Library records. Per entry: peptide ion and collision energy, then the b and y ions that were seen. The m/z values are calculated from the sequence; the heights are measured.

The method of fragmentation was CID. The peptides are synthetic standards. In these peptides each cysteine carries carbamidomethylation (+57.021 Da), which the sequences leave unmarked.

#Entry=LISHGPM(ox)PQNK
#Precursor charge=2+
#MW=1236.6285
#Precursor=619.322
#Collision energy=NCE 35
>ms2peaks
227.175 (4) = b2
261.156 (6) = y2
314.207 (2) = b3
451.266 (18) = b4
462.721 (39) = y8++
486.267 (41) = y4
489.247 (4) = b9++
506.237 (100) = y9++
508.288 (16) = b5
546.269 (6) = b10++
562.779 (12) = y10++
730.355 (24) = y6
752.376 (41) = b7
787.377 (59) = y7
924.436 (8) = y8
977.487 (18) = b9
1011.468 (22) = y9
1091.530 (8) = b10

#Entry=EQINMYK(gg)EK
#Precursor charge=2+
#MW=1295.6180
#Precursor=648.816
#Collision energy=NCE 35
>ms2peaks
258.108 (20) = b2
276.155 (17) = y2
371.193 (7) = b3
406.702 (3) = y5++
463.724 (6) = y6++
485.235 (5) = b4
511.242 (7) = b7++
518.293 (47) = y3
520.266 (34) = y7++
575.763 (5) = b8++
584.295 (13) = y8++
616.276 (27) = b5
681.357 (93) = y4
779.339 (6) = b6
812.397 (44) = y5
926.440 (100) = y6
1021.477 (8) = b7
1039.524 (42) = y7
1150.520 (9) = b8

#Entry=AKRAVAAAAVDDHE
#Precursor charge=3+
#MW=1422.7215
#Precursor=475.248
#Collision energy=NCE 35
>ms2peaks
143.063 (8) = y2++
200.139 (4) = b2
214.142 (1) = b4++
263.677 (3) = b5++
285.119 (30) = y2
299.195 (15) = b6++
307.624 (12) = y5++
334.714 (51) = b7++
343.143 (12) = y6++
356.240 (27) = b3
370.232 (83) = b8++
378.662 (14) = y7++
400.146 (21) = y3
405.751 (100) = b9++
414.180 (5) = y8++
427.278 (37) = b4
449.699 (4) = y9++
455.285 (53) = b10++
499.233 (2) = y10++
512.799 (22) = b11++
515.173 (47) = y4
526.346 (12) = b5
570.312 (12) = b12++
597.383 (27) = b6
612.802 (14) = y12++
614.242 (72) = y5
638.841 (7) = b13++
668.420 (33) = b7
676.849 (6) = y13++
685.279 (73) = y6
739.457 (24) = b8
756.316 (31) = y7
810.494 (10) = b9
827.353 (5) = y8

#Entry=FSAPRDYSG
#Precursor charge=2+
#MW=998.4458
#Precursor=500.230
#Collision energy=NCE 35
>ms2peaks
163.071 (7) = y2
235.108 (27) = b2
306.145 (4) = b3
326.135 (4) = y3
337.666 (1) = b6++
347.661 (4) = y6++
383.180 (34) = y7++
419.198 (7) = b7++
426.696 (6) = y8++
441.162 (1) = y4
462.714 (23) = b8++
559.299 (3) = b5
597.263 (3) = y5
674.326 (7) = b6
694.315 (100) = y6
765.353 (80) = y7
837.389 (20) = b7
852.385 (16) = y8
924.421 (1) = b8

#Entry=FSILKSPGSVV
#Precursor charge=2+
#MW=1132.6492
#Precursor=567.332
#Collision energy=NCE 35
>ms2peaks
217.155 (8) = y2
235.108 (15) = b2
295.189 (48) = b5++
304.187 (1) = y3
348.192 (16) = b3
393.740 (1) = y8++
450.282 (47) = y9++
458.261 (23) = y5
459.258 (9) = b9++
461.276 (29) = b4
493.798 (4) = y10++
508.792 (59) = b10++
545.293 (34) = y6
589.371 (12) = b5
673.388 (100) = y7
676.403 (24) = b6
773.456 (2) = b7
786.472 (90) = y8
830.477 (3) = b8
899.556 (48) = y9
917.509 (25) = b9
986.588 (5) = y10
1016.578 (14) = b10

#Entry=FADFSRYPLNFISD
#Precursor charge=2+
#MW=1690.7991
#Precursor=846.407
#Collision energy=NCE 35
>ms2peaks
334.161 (4) = y3
481.208 (4) = b4
549.274 (1) = b9++
568.240 (2) = b5
595.272 (3) = y5
606.296 (5) = b10++
679.830 (67) = b11++
708.356 (2) = y6
724.341 (16) = b6
736.372 (100) = b12++
737.354 (21) = y12++
772.873 (10) = y13++
779.888 (39) = b13++
805.409 (35) = y7
887.405 (31) = b7
968.472 (11) = y8
984.457 (2) = b8
1097.542 (11) = b9
1124.573 (3) = y9
1211.584 (18) = b10
1358.653 (11) = b11
1471.737 (3) = b12
1473.701 (1) = y12

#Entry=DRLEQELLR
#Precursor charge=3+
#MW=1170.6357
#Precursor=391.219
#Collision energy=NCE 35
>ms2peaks
175.119 (21) = y1
201.147 (13) = y3++
257.635 (27) = b4++
265.668 (8) = y4++
272.135 (22) = b2
288.203 (72) = y2
321.664 (100) = b5++
329.698 (34) = y5++
385.219 (35) = b3
386.185 (2) = b6++
401.287 (84) = y3
442.727 (52) = b7++
450.761 (26) = y7++
499.269 (9) = b8++
514.262 (53) = b4
528.812 (4) = y8++
530.330 (73) = y4
642.321 (15) = b5
658.388 (7) = y5
771.363 (12) = b6

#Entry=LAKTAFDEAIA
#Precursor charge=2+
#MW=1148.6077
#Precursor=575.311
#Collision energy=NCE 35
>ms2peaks
185.128 (3) = b2
203.139 (7) = y2
243.158 (2) = b5++
274.176 (1) = y3
313.223 (9) = b3
403.219 (4) = y4
414.271 (3) = b4
438.727 (6) = b8++
474.245 (64) = b9++
483.251 (5) = y9++
485.308 (14) = b5
518.246 (21) = y5
530.787 (88) = b10++
632.377 (19) = b6
665.314 (8) = y6
736.351 (1) = y7
747.404 (12) = b7
837.399 (6) = y8
876.446 (13) = b8
947.483 (100) = b9
965.494 (7) = y9
1036.531 (1) = y10
1060.567 (2) = b10

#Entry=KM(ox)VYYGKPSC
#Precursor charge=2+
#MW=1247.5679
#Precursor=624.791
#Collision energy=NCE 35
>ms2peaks
179.048 (5) = y1
266.081 (14) = y2
276.138 (14) = b2
363.133 (100) = y3
375.206 (10) = b3
491.228 (10) = y4
492.255 (10) = b8++
535.771 (10) = b9++
538.269 (19) = b4
548.250 (48) = y5
560.744 (14) = y9++
701.333 (24) = b5
711.313 (62) = y6
758.354 (14) = b6
874.376 (71) = y7
886.449 (86) = b7
973.445 (67) = y8
1070.534 (5) = b9
1120.480 (76) = y9

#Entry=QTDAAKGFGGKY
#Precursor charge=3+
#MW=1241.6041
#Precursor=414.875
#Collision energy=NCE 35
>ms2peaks
182.081 (43) = y1
184.102 (5) = y3++
212.613 (14) = y4++
230.114 (5) = b2
286.147 (14) = y5++
310.176 (10) = y2
314.658 (19) = y6++
367.198 (10) = y3
378.706 (100) = y7++
424.219 (90) = y4
449.743 (67) = y9++
507.256 (76) = y10++
531.272 (71) = b11++
557.780 (14) = y11++
571.287 (19) = y5
628.309 (95) = y6

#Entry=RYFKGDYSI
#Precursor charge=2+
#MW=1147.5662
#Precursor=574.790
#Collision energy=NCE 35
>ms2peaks
219.134 (17) = y2
320.172 (11) = b2
382.197 (13) = y3
384.195 (33) = b6++
465.727 (96) = b7++
467.240 (59) = b3
509.243 (61) = b8++
554.246 (4) = y5
595.335 (67) = b4
652.357 (15) = b5
682.341 (17) = y6
767.383 (100) = b6
829.409 (4) = y7
930.447 (35) = b7
992.472 (7) = y8
1017.479 (7) = b8

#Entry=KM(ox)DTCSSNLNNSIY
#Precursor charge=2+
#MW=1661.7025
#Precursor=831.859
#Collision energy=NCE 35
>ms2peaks
295.165 (5) = y2
382.197 (2) = y3
391.165 (3) = b3
492.212 (5) = b4
496.240 (3) = y4
527.221 (2) = b9++
610.283 (8) = y5
641.264 (10) = b11++
652.243 (16) = b5
684.780 (50) = b12++
723.367 (84) = y6
739.275 (10) = b6
741.322 (100) = b13++
924.442 (3) = y8
940.350 (15) = b8
1011.474 (8) = y9
1053.434 (31) = b9
1167.477 (18) = b10
1171.505 (6) = y10
1272.552 (3) = y11
1281.520 (13) = b11
1368.552 (10) = b12
1387.579 (2) = y12

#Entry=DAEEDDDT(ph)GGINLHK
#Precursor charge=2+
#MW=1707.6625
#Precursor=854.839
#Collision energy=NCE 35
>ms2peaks
284.172 (7) = y2
316.114 (5) = b3
369.716 (1) = y7++
397.256 (6) = y3
445.157 (12) = b4
511.299 (26) = y4
517.737 (2) = y9++
560.183 (10) = b5
575.250 (2) = y10++
624.383 (5) = y5
632.764 (11) = y11++
675.210 (14) = b6
681.404 (16) = y6
697.285 (13) = y12++
738.426 (47) = y7
761.807 (12) = y13++
781.786 (5) = b14++
790.237 (15) = b7
797.325 (100) = y14++
919.440 (17) = y8
971.251 (4) = b8
1028.273 (1) = b9
1034.467 (17) = y9
1149.494 (18) = y10
1198.378 (4) = b11
1264.521 (15) = y11
1312.421 (1) = b12
1393.563 (3) = y12
1425.505 (4) = b13
1562.564 (9) = b14